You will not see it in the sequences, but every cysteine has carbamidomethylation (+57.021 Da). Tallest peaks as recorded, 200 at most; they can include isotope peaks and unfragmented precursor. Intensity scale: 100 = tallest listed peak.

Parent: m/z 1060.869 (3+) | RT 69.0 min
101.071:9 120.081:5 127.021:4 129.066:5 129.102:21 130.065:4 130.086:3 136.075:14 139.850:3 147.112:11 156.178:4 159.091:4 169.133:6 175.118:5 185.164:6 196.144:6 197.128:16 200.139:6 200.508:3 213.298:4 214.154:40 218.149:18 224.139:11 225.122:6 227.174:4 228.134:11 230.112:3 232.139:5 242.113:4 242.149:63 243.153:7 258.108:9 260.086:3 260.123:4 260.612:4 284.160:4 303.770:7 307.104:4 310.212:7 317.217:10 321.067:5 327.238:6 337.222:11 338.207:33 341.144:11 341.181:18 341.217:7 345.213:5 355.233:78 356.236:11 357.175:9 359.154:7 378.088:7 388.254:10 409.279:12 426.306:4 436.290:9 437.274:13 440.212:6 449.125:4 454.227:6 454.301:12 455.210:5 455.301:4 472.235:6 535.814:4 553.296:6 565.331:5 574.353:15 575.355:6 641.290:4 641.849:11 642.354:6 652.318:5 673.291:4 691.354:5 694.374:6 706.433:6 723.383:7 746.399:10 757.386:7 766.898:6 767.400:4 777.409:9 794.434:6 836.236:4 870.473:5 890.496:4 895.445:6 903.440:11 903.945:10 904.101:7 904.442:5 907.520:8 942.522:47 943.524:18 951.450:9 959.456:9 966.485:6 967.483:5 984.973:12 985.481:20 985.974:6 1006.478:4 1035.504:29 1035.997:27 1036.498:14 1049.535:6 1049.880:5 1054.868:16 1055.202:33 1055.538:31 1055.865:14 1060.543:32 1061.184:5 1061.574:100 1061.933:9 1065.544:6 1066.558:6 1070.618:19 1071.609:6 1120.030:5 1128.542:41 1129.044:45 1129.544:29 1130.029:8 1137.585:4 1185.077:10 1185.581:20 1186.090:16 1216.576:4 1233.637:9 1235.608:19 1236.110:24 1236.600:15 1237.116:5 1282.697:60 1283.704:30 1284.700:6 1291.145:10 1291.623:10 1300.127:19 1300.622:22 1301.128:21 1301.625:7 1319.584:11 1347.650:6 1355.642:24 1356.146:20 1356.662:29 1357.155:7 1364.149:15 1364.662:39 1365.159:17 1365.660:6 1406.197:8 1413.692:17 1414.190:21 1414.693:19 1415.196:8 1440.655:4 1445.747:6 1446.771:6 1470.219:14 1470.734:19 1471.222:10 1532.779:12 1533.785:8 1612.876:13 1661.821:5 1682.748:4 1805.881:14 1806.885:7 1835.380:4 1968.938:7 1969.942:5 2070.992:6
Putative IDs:
* QLLVQETLWTYGSESYPDKPVGDSVAVAK (probable)
Modifications: none; Explained intensity: 71%; Backbone bonds with an ion: 23 of 28; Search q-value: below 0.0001; Source protein: Alpha-N-acetylglucosaminidase (LOC116304741, A0A6P8IT62); Residues: 695-723; Measured neutral mass: 3179.585 Da; Order not fixed by the main ion series: Q1-L2, G12-S13, P17-D18, P20-V21, G22-D23
Peak assignments: a1 = 101.071, y1-H2O = 129.102, y1-NH3 = 130.086, imm Y = 136.075, y1 = 147.112, imm W = 159.091, internal PV-CO = 169.133, internal PV = 197.128, y2-H2O = 200.139, a2 = 214.154, y2 = 218.149, b2-H2O = 224.139, b2-NH3 = 225.122, internal LL = 227.174, internal VQ = 228.134, internal QE-CO = 230.112, b2 = 242.149, b2 13C = 243.153, internal QE = 258.108, internal GDS = 260.086, y3 = 317.217, a3 = 327.238, b3-H2O = 337.222, b3-NH3 = 338.207, internal QET-H2O = 341.144, internal PDK = 341.181, internal LVQ = 341.217, b3 = 355.233, b3 13C = 356.236, internal VQE = 357.175, internal QET = 359.154, y4 = 388.254, a4 = 426.306, b4-H2O = 436.290, b4-NH3 = 437.274, b4 = 454.301, b4 13C = 455.301, internal QETL = 472.235, y11++ = 535.814, b5-NH3 = 565.331, y6 = 574.353, y6 13C = 575.355, y13++ = 641.849, y13++ 13C = 642.354, b6-NH3 = 694.374, y14++ = 723.383, y8 = 746.399, y15++ = 766.898, y15++ 13C = 767.400, b7-H2O = 794.434, y18++ = 903.440, y18++ 13C = 903.945, y18++ 13C2 = 904.442, b8-H2O = 907.520, y10 = 942.522, y10 13C = 943.524, y19++ = 984.973, y19++ 13C = 985.481, y19++ 13C2 = 985.974, y20++ = 1035.504, p-H2O+++ = 1054.868, p-H2O+++ 13C = 1055.202, p-H2O+++ 13C2 = 1055.538, p-H2O+++ 13C3 = 1055.865, y11 = 1070.618, b19++ = 1120.030, y21++ = 1128.542, y21++ 13C = 1129.044, y21++ 13C2 = 1129.544, y22++ = 1185.077, y22++ 13C = 1185.581, y22++ 13C2 = 1186.090, y23++ = 1235.608, y23++ 13C = 1236.110, y13 = 1282.697, y13 13C = 1283.704, y13 13C2 = 1284.700, y24-NH3++ = 1291.623, y24++ = 1300.127, y24++ 13C = 1300.622, y24++ 13C2 = 1301.128, y24++ 13C3 = 1301.625, b24++ = 1347.650, y25-NH3++ = 1355.642, y25-NH3++ 13C = 1356.146, y25++ = 1364.149, y25++ 13C = 1364.662, y25++ 13C2 = 1365.159, y25++ 13C3 = 1365.660, y26++ = 1413.692, y26++ 13C = 1414.190, y26++ 13C2 = 1414.693, y26++ 13C3 = 1415.196, y14 = 1445.747, y27++ = 1470.219, y15 = 1532.779, y15 13C = 1533.785, y16 = 1661.821, y18 = 1805.881, y18 13C = 1806.885, y19 = 1968.938, y19 13C = 1969.942

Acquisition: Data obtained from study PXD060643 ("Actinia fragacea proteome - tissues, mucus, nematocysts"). Biological source: Actinia fragacea. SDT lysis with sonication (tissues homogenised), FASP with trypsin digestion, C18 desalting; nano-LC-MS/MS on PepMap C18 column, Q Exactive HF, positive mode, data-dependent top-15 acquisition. Sample conditions: material: nematocysts; extract: SDT buffer protein extract, trypsin digest. Peptides were generated by digestion with trypsin. Run on Q Exactive HF.